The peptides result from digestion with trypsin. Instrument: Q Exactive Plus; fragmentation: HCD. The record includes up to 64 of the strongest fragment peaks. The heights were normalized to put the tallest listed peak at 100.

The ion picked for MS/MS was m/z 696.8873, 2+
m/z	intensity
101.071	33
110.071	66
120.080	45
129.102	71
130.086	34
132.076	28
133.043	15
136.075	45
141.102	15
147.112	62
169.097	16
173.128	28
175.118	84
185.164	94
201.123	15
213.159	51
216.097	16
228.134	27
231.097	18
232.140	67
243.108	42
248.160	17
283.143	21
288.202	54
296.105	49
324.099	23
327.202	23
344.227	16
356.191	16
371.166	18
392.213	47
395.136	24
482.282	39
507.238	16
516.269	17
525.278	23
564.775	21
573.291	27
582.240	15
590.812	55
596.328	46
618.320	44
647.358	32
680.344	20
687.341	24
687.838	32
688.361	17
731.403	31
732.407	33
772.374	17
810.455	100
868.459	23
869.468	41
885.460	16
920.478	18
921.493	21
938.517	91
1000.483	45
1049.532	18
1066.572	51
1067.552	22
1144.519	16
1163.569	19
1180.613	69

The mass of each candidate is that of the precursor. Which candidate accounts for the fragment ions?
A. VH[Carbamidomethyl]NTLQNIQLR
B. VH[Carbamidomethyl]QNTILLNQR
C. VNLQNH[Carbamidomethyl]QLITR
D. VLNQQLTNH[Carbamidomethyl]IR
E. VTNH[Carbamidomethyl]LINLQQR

D; VLNQQLTNH[Carbamidomethyl]IR. b and y ion matches: 3 for A, 2 for B, 5 for C, 12 for D and 3 for E.

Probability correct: 0.90
Assigned peaks:
ion	m/z
Q immonium	101.07
H immonium	110.07
y1	175.12
a2	185.16
b2	213.16
int(TN)	216.10
int(LN)	228.13
int(NQ)	243.11
y2	288.20
b3	327.20
int(LNQ)	356.19
int(NQQ)	371.17
y3	482.28
y8-NH3²⁺	525.28
y9²⁺	590.81
y4	596.33
y10²⁺	647.36
y5-NH3	680.34
y6	810.46
y7-NH3	921.49
y7	938.52
y8	1066.57
y9	1180.61